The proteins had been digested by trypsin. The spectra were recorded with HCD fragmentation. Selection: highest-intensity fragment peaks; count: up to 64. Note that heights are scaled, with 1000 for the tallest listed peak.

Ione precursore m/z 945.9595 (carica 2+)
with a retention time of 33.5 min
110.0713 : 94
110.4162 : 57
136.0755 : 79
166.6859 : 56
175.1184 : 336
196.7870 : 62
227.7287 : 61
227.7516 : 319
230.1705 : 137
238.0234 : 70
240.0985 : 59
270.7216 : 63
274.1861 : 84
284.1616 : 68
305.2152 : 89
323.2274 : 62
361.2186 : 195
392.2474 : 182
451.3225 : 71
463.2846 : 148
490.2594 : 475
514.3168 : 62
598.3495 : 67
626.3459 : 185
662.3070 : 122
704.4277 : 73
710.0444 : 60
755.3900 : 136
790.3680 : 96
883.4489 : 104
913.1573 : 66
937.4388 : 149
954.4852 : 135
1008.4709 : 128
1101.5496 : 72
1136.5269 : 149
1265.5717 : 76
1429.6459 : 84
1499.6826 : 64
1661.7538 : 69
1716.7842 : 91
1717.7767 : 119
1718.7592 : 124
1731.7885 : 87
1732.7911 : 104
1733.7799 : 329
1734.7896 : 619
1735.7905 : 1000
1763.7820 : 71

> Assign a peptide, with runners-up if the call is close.
[+304.2071]-SAYEQAFQGDESVR 99%

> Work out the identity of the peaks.
y4 (490.2594) | y1 (175.1184) | y3 (361.2186) | b3 (626.3459) | b1 (392.2474) | y10 (1136.5269) | y8 (937.4388) | b2 (463.2846) | b4 (755.3900) | b6 (954.4852) | y9 (1008.4709) | y6 (662.3070) | b13 iso1 (1717.7767) | b5 (883.4489) | y7 (790.3680) | b13 (1716.7842) | cleaved tag (305.2152) | y2 (274.1861) | immonium Y (136.0755) | y11 (1265.5717) | b7 (1101.5496) | a3 (598.3495) | y13 (1499.6826)

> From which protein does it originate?
Prolow-density lipoprotein receptor-related protein 1 (LRP1, Q07954), residues 3888 to 3901.

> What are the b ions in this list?
b1, b2, b3, b4, b5, b6, b7 and b13.

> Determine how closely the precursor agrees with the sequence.
That is an error of -1.9 ppm, since the calculated m/z is 945.9613.

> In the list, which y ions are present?
y1, y2, y3, y4, y6, y7, y8, y9, y10, y11 and y13.